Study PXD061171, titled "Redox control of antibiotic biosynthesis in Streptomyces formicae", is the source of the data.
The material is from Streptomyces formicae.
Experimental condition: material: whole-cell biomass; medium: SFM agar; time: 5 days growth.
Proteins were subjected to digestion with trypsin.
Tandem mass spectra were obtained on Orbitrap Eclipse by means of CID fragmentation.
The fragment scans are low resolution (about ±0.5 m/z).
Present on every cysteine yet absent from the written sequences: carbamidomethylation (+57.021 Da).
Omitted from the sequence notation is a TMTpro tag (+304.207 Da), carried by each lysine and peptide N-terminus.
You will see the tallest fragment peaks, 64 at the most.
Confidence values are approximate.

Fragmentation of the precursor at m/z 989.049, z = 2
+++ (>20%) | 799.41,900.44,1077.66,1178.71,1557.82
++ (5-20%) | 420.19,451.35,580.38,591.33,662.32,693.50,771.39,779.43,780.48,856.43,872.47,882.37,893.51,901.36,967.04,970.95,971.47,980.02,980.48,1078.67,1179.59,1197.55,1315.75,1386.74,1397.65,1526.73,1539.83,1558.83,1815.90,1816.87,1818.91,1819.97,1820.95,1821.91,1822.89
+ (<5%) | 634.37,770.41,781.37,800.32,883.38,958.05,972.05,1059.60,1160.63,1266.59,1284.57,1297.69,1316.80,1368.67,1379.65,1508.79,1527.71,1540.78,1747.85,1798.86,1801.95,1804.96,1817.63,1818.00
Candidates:
1. DGNAHTPSLSLEK 0.99
PTMs: only the fixed ones
Matched intensity: 73%
Backbone bonds with an ion: 10 of 12
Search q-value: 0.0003
Species: Streptomyces formicae
Observed mass: 1976.083 Da
Explained peaks: b1+ 420.19; y1+ 451.35; y2+ 580.38; b3+ 591.33; a4+ 634.37; b4+ 662.32; y3+ 693.50; y12-H2O++ 770.41; a5+ 771.39; y12++ 779.43; y4+ 780.48; b5+ 799.41; b5+ iso1 800.32; a6+ 872.47; b6-H2O+ 882.37; y5+ 893.51; b6+ 900.44; b6+ iso1 901.36; precursor-H2O++ 980.02; y7-H2O+ 1059.60; y7+ 1077.66; y7+ iso1 1078.67; y8-H2O+ 1160.63; y8+ 1178.71; b9+ 1197.55; b10-H2O+ 1266.59; b10+ 1284.57; y9-H2O+ 1297.69; y9+ 1315.75; y9+ iso1 1316.80; b11-H2O+ 1379.65; y10+ 1386.74; b11+ 1397.65; b12-H2O+ 1508.79; b12+ 1526.73; b12+ iso1 1527.71; y12-H2O+ 1539.83; y12+ 1557.82; y12+ iso1 1558.83